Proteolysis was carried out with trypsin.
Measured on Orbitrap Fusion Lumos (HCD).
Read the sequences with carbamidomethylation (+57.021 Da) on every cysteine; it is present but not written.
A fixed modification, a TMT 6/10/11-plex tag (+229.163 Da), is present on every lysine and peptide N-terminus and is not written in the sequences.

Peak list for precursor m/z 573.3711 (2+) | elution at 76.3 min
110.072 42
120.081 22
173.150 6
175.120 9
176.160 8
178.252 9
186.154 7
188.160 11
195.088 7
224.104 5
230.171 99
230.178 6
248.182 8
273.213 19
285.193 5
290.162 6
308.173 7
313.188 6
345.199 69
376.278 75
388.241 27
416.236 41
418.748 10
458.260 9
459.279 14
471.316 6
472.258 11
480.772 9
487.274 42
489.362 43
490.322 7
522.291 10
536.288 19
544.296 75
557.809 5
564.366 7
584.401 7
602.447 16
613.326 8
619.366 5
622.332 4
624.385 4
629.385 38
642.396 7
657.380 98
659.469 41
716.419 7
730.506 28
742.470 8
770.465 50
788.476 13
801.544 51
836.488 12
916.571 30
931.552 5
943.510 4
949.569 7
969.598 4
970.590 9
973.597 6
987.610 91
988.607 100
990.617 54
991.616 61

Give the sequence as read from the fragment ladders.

The 2+ precursor at m/z 573.3711 corresponds to a neutral mass of 1144.728 Da.

Here is the y series, read from the C-terminus and starting from water plus a proton (19.018):
y1 376.278: +357.260 = K(+229.16)
y2 489.362: +113.084 = L/I
y3 602.447: +113.085 = L/I
y4 659.469: +57.022 = G
y5 730.506: +71.037 = A
y6 801.544: +71.038 = A
From the end of the y ladder to the whole peptide (MH+): 344.19 = D with the terminal +229.16

b fragments, read from the N-terminus, starting with one proton (1.007):
b1 345.199: +344.192 = D with the terminal +229.16
b2 416.236: +71.037 = A
b3 487.274: +71.038 = A
b4 544.296: +57.022 = G
b5 657.380: +113.084 = L/I
b6 770.465: +113.085 = L/I
From the last b ion up to MH+ less water: 357.26 = K(+229.16)

It matches DAAGLIK, which is 1144.722 Da by calculation. The ladders do not distinguish L from I.

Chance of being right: 0.99
Peak identities: y1 +K 376.278 | y2 +I 489.362 | y3 +L 602.447 | y4 +G 659.469 | y5 +A 730.506 | y6 +A 801.544 | b1 +D 345.199 | b2 +A 416.236 | b3 +A 487.274 | b4 +G 544.296 | b5 +L 657.380 | b6 +I 770.465 | a2 388.241 | a3 459.279 | a5 629.385 | a6 742.470 | precursor-H2O 2+ 564.366 | internal AAGL 313.188 | cleaved tag 230.171